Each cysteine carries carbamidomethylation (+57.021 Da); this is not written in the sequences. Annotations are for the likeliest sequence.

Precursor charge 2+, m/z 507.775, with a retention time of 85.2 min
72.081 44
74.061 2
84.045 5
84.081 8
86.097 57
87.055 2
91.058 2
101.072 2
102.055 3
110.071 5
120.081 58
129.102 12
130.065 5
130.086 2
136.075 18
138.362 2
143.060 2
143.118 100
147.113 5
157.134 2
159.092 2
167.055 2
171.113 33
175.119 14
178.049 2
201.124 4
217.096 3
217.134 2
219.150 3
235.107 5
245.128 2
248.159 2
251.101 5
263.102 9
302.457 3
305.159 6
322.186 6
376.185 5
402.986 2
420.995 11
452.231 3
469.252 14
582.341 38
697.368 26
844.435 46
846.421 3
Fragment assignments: 72.081: Imm-V | 86.097: Imm-L/I | 120.081: Imm-F | 143.118: a2 | 171.113: b2 | 175.119: y1 | 235.107: int(FD-CO) | 263.102: int(FD) | 305.159: y2-NH3 | 322.186: y2 | 376.185: int(FDL) | 452.231: y3-NH3 | 469.252: y3 | 582.341: y4 | 697.368: y5 | 844.435: y6
Top hit: AVFDLFFR
Confidence: 99%
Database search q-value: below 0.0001; Order not shown by the fragments: A1-V2

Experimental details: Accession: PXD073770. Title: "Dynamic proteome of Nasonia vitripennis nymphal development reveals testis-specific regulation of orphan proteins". This sample is of Nasonia vitripennis origin. Digestion was done with trypsin. The spectra were recorded on Q Exactive HF.